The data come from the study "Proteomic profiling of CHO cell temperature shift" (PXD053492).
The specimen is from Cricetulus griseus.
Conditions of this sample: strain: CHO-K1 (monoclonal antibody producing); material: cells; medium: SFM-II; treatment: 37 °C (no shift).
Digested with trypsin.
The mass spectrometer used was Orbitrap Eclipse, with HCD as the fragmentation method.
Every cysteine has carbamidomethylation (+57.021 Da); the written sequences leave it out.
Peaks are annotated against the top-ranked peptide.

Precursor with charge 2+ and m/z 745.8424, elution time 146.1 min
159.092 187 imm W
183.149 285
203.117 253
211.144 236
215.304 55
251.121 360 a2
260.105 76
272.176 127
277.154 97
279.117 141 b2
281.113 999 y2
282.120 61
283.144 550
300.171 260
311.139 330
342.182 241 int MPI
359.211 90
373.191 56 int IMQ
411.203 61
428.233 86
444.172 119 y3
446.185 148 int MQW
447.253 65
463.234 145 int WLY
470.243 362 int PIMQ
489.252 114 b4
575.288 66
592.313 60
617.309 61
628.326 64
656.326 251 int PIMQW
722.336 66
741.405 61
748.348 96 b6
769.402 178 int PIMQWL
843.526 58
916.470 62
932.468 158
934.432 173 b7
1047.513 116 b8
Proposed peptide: FMPIMQWLYFD
Confidence in the match: high
Could also be: -
Formula: C74H99N13O16S2
Mass error: -4.8 ppm
Organism: Cricetulus griseus
Observed mass: 1489.670 Da
Order taken from the database: F1-M2, P3-I4, M5-Q6, F10-D11